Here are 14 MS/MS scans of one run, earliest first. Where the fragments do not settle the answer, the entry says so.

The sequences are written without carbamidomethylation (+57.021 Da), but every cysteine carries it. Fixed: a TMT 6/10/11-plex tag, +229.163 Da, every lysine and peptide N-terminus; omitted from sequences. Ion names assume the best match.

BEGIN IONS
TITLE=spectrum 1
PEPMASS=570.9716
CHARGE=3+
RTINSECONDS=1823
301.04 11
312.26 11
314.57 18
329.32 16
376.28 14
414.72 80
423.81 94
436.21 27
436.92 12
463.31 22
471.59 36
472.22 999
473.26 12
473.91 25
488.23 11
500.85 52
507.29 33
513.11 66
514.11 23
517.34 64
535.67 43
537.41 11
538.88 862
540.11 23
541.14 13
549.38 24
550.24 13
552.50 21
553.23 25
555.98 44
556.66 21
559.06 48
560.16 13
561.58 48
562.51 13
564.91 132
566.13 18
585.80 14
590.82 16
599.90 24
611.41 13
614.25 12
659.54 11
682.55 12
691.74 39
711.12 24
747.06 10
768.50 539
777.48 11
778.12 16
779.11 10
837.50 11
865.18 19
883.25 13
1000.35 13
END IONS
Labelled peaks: 414.72 b5 2+; 472.22 b6 2+; 500.85 b7 2+; 513.11 y5; 514.11 y5 isotope; 549.38 b8 2+; 564.91 parent-H2O 3+; 599.90 b9 2+; 691.74 b11 2+; 711.12 y7; 768.50 y8 or b13 2+
Likeliest peptide: RLEAEN(+0.98)GPTPSPGR [almost certain, 99%]

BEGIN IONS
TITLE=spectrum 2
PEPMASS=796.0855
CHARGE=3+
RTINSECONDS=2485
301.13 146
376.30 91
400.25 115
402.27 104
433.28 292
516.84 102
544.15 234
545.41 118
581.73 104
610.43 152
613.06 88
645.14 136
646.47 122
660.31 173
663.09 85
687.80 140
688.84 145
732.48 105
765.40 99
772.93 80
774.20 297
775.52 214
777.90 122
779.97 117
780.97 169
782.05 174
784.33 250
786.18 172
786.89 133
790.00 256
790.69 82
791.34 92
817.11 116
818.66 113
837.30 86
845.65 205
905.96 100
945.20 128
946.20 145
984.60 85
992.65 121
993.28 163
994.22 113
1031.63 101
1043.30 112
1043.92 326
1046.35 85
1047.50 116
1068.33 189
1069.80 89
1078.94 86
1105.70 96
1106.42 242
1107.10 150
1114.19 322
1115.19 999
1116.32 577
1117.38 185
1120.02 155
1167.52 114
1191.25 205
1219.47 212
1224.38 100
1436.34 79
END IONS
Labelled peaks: no ion series assigned
Likeliest peptide: no reliable match

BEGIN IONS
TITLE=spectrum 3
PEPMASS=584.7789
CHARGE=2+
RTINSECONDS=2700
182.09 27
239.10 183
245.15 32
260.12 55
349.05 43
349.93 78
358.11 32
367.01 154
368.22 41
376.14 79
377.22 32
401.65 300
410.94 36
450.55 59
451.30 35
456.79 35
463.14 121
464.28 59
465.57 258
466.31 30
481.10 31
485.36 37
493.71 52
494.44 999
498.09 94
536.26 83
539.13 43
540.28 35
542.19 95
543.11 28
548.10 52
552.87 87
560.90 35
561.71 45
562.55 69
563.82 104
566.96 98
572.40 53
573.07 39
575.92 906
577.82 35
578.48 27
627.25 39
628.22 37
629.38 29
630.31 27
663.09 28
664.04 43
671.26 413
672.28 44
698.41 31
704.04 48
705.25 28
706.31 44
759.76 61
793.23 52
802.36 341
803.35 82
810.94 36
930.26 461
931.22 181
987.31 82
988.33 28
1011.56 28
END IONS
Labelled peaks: 182.09 y1; 239.10 y2; 349.05 y3-H2O; 367.01 y3; 481.10 y4-NH3; 498.09 y4; 542.19 b4; 543.11 b4 isotope; 575.92 parent-H2O 2+; 627.25 y5; 671.26 b5; 672.28 b5 isotope; 802.36 b6; 803.35 b6 isotope; 930.26 b7; 931.22 b7 isotope; 987.31 b8; 988.33 b8 isotope
Likeliest peptide: GPSAEMQGY [almost certain, 99%]

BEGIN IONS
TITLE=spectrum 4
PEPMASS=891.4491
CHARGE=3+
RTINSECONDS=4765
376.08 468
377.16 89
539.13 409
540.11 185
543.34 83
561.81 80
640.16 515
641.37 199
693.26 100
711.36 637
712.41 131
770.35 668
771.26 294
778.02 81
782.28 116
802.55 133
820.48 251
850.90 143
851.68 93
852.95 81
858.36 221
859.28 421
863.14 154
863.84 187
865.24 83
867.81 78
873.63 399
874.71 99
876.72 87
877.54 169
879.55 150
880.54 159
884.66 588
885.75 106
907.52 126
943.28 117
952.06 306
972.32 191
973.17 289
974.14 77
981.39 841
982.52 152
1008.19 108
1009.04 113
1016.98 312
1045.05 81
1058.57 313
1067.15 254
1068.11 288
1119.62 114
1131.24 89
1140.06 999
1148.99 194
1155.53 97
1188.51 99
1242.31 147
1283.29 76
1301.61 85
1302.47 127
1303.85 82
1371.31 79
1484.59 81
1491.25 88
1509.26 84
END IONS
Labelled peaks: 376.08 y1; 377.16 y1 isotope; 539.13 y2; 540.11 y2 isotope; 543.34 b3; 640.16 y3; 693.26 y4-H2O; 711.36 y4; 712.41 y4 isotope; 770.35 b5; 771.26 b5 isotope; 802.55 y12 2+; 850.90 b14 2+; 858.36 y5; 952.06 y15 2+; 972.32 y6; 981.39 b7 or b16 2+; 1016.98 b17 2+; 1058.57 b18-H2O 2+; 1140.06 b19-H2O 2+; 1148.99 b19 2+; 1155.53 b9; 1188.51 y8; 1242.31 b10; 1302.47 y9; 1484.59 b12
Likeliest peptide: NAQNINPSSSQNSQ(+0.98)NFATYK [less likely, 30%]; NAQNIN(+0.98)PSSSQNSQNFATYK [less likely, 20%]; NAQNINPSSSQN(+0.98)SQNFATYK [less likely, 15%]; NAQNINPSSSQNSQN(+0.98)FATYK [less likely, 10%]

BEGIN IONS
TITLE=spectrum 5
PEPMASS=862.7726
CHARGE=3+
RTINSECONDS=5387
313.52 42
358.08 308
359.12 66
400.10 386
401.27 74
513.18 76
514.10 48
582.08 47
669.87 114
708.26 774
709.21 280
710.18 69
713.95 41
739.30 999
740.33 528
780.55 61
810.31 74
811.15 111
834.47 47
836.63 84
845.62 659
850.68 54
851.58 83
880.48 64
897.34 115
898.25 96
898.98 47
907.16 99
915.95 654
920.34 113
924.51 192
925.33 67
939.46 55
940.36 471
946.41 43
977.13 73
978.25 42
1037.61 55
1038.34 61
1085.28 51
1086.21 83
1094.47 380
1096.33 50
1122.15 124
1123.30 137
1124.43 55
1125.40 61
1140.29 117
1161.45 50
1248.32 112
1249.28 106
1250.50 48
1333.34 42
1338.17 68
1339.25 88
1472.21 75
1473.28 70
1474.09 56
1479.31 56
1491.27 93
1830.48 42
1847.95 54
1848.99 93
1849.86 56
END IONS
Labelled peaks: 358.08 b1; 359.12 b1 isotope; 400.10 y3; 401.27 y3 isotope; 513.18 y4; 669.87 y12 2+; 708.26 b5; 709.21 b5 isotope; 739.30 y6; 740.33 y6 isotope; 810.31 y7; 836.63 b15-H2O 2+ or b15-NH3 2+; 845.62 b15 2+; 897.34 y8; 920.34 b7; 924.51 b17 2+; 940.36 y18 2+; 1037.61 b19 2+; 1094.47 b20 2+; 1140.29 y10; 1161.45 b10
Likeliest peptide: QPPGVPN(+0.98)GPSSPTNESAPELPQR [more likely than not, 75%]; Q(+0.98)PPGVPNGPSSPTNESAPELPQR [less likely, 10%]

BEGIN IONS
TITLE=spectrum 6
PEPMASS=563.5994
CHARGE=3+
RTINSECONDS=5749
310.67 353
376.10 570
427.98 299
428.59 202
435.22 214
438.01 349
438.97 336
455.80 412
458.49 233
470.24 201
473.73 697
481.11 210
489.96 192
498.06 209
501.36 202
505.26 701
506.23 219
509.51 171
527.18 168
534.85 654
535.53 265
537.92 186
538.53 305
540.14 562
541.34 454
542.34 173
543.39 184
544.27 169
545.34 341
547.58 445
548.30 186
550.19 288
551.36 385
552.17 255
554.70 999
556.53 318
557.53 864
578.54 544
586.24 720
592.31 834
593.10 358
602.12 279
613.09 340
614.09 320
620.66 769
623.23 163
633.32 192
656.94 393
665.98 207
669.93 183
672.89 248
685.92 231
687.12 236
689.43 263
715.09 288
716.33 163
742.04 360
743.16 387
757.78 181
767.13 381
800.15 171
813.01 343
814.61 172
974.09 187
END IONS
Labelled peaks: 438.01 b5 2+; 473.73 b6 2+; 498.06 y3; 538.53 b7 2+; 543.39 y8 2+; 602.12 b3; 613.09 y4; 715.09 b4; 742.04 y5; 813.01 y6
Likeliest peptide: VICICAEDYCR selected as M+1 [more likely than not, 65%]

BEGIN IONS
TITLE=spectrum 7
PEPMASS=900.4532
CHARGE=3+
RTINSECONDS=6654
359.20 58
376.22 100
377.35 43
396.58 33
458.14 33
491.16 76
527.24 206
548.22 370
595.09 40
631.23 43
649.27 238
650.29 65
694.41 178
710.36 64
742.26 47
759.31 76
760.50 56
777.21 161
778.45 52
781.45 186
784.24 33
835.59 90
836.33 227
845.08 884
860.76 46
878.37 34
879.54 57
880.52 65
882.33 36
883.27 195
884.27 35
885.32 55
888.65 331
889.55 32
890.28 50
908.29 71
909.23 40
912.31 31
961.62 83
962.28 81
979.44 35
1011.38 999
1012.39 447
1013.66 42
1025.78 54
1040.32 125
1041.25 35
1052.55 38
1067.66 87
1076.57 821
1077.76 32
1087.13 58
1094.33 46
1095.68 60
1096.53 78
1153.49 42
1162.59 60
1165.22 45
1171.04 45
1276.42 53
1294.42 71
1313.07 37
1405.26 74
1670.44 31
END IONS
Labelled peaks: 376.22 y1; 491.16 y2; 527.24 b3; 548.22 y3; 631.23 y4-H2O; 649.27 y4; 650.29 y4 isotope; 694.41 b11-H2O 2+; 777.21 y5; 784.24 b5; 836.33 y14-NH3 2+ or y14-H2O 2+; 845.08 y14 2+; 860.76 b14 2+; 883.27 b6; 884.27 b6 isotope; 890.28 y6-H2O; 908.29 y6; 909.23 y6 isotope; 961.62 b16 2+; 979.44 y7; 1011.38 b7; 1012.39 b7 isotope; 1025.78 b17 2+; 1067.66 b18-H2O 2+; 1076.57 b18 2+; 1087.13 y18 2+; 1094.33 y8; 1153.49 b20-H2O 2+; 1171.04 y20 2+; 1294.42 y10
Likeliest peptide: EPAPCVQPPTVEAN(+0.98)AMQTGDK [almost certain, 98%]

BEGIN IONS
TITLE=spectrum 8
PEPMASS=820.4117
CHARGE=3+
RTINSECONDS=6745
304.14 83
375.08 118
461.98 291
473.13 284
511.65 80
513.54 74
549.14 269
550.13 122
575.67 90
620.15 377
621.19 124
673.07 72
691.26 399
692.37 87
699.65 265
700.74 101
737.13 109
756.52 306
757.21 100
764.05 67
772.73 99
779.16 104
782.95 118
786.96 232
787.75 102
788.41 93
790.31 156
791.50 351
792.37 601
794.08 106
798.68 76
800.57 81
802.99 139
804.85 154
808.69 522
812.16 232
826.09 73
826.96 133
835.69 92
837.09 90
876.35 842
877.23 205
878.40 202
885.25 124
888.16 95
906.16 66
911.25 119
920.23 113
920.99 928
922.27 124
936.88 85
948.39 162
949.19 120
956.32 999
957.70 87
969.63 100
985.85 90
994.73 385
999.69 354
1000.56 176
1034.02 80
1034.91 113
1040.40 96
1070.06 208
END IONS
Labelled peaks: 304.14 y2; 375.08 y3; 461.98 y4; 549.14 y5; 550.13 y5 isotope; 620.15 y6; 621.19 y6 isotope; 673.07 y7-H2O; 691.26 y7; 692.37 y7 isotope; 699.65 b13 2+; 756.52 b14 2+; 782.95 b15-H2O 2+; 790.31 y8; 792.37 b15 2+; 948.39 y10; 949.19 y10 isotope; 956.32 b19 2+; 994.73 y21 2+; 999.69 b20 2+; 1034.02 b21-H2O 2+; 1040.40 b9
Likeliest peptide: GALQDGPTADAN(+0.98)GLASVAASSAER [highly likely, 85%]

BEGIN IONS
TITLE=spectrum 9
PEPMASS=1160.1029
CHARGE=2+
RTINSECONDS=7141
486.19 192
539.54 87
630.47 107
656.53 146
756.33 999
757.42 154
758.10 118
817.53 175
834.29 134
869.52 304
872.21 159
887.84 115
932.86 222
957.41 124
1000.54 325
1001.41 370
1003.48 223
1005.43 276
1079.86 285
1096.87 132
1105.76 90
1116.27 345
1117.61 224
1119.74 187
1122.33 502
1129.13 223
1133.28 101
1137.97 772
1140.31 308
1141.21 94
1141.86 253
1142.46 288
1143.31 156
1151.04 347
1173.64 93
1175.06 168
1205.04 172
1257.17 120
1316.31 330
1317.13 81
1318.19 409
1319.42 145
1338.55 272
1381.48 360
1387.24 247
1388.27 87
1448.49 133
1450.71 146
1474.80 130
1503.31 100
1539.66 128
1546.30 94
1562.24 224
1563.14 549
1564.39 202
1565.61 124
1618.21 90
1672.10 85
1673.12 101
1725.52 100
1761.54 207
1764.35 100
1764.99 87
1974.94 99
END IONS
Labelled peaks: 756.33 y7; 757.42 y7 isotope; 817.53 b6; 869.52 y8; 1000.54 y9; 1316.31 y12; 1317.13 y12 isotope
Likeliest peptide: VTQATSNASNDMLPVITGNR selected as M+1 [less likely, 30%]; VTQATSN(+0.98)ASNDMLPVITGNR [less likely, 20%]

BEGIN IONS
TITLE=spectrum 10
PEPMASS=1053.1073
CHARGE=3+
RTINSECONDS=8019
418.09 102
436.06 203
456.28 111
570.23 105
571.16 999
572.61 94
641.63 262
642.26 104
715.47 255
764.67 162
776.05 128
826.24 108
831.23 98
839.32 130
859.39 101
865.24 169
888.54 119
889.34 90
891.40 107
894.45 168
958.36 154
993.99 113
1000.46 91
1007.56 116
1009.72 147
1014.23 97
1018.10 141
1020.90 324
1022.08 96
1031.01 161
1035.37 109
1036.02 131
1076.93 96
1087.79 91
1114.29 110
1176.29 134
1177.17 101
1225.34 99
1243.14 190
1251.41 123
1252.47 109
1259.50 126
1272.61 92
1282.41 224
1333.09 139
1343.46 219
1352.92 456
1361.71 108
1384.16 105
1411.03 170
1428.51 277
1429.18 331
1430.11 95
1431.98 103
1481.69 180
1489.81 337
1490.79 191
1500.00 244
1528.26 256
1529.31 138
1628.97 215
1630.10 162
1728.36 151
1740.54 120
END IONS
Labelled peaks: 436.06 y3; 456.28 b2; 571.16 b3; 839.32 y7; 894.45 b6; 1114.29 y9; 1225.34 b9; 1243.14 y10; 1259.50 b21-H2O 2+; 1282.41 b10; 1352.92 b23-H2O 2+ or b23-NH3 2+; 1361.71 b23 2+; 1429.18 y12; 1430.11 y12 isotope; 1489.81 b25 2+; 1728.36 y15
Likeliest peptide: LLDPPECGNGFVEAGEECDCGSVQEC [highly likely, 90%]

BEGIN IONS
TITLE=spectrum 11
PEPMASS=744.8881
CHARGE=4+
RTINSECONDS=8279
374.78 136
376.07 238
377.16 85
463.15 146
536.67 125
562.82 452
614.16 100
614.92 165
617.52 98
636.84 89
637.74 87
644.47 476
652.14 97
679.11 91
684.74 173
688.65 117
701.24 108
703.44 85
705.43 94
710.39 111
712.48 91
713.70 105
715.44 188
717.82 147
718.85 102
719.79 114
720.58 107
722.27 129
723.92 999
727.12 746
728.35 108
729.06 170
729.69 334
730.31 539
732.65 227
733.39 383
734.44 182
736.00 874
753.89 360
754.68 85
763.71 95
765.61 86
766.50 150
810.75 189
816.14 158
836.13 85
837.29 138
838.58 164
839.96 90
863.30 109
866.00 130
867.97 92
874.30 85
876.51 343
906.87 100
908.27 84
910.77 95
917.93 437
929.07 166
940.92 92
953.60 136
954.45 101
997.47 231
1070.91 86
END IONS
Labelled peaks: 727.12 b13-H2O 2+; 736.00 b13 2+; 753.89 y12 2+; 766.50 b6; 810.75 y13 2+; 908.27 y7; 917.93 y15 2+; 953.60 y16 2+
Likeliest peptide: PLGPTAAFSASQIPSEREDVQYDLR [highly likely, 90%]

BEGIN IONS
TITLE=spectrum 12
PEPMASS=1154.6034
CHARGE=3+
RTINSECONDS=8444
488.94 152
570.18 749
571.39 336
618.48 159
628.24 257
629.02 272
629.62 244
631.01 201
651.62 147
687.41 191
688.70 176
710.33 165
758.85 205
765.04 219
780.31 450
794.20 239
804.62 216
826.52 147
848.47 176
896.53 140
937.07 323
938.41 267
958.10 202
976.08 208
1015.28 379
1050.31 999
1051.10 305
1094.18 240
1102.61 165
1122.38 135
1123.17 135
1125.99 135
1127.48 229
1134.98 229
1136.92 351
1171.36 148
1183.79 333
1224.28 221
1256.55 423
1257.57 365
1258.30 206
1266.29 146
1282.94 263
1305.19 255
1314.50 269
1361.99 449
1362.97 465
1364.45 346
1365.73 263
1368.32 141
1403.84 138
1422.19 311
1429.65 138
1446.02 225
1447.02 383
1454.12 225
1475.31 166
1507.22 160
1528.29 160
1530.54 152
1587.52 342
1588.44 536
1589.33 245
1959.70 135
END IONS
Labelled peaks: 570.18 y3; 758.85 b12 2+; 765.04 y13 2+; 780.31 y5; 794.20 b13 2+; 937.07 y16 2+; 1015.28 b7; 1050.31 y19 2+; 1102.61 y8 or b19 2+; 1256.55 y10; 1257.57 y10 isotope; 1446.02 b26 2+; 1475.31 y26 2+; 1587.52 b13 or y28 2+
Likeliest peptide: GPQPNYESPYPGAPTFGSQPGPPQPLPPK selected as M+1 [highly likely, 85%]

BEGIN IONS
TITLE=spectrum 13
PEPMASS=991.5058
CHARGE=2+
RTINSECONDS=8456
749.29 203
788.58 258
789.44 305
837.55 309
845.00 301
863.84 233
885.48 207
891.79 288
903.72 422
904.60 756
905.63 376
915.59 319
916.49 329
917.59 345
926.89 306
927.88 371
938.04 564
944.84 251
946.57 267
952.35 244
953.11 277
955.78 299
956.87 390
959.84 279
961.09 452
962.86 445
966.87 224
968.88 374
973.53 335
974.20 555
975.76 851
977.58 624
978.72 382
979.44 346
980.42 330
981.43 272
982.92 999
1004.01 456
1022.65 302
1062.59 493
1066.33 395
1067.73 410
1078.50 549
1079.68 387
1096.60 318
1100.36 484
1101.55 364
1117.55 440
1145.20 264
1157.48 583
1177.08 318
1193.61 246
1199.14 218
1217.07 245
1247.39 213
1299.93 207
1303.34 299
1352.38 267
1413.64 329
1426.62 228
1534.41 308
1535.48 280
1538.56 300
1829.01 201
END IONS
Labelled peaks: no ion series assigned
Likeliest peptide: none found

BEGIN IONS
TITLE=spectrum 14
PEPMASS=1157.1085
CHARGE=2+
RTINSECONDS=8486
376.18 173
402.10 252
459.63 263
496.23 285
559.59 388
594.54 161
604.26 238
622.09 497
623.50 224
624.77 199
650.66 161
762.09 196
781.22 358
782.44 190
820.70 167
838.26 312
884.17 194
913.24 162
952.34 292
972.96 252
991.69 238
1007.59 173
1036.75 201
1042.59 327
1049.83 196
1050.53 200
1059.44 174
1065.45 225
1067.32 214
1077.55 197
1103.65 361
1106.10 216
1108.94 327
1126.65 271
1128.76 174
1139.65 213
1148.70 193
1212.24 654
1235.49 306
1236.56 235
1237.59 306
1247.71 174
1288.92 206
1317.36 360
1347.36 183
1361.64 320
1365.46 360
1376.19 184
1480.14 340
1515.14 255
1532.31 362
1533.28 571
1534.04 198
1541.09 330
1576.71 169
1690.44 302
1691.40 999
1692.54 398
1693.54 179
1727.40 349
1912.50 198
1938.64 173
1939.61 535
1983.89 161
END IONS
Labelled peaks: 376.18 y1; 402.10 b2; 604.26 b4-H2O; 622.09 b4; 762.09 y4-H2O; 952.34 y6; 1059.44 b8-H2O; 1065.45 y7; 1077.55 b8; 1235.49 y9; 1236.56 y9 isotope; 1532.31 b13; 1690.44 y13
Likeliest peptide: ATGYPQTEGLLGDCMLK selected as M+1 [almost certain, 99%]

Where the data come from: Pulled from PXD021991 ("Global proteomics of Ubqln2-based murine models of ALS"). The study covers Homo sapiens and Mus musculus. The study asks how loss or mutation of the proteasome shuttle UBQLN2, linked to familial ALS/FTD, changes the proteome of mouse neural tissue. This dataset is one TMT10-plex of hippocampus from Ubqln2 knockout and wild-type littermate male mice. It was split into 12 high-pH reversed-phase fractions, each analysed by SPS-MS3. Sample details: material: hippocampus; tmt channels: Ubqln2 knockout and wild type littermates mixed; method: TMT10-plex SPS-MS3, Orbitrap Fusion; fraction: 7. The proteins had been digested by trypsin. These are CID spectra. Fragment m/z values are accurate only to about 0.5.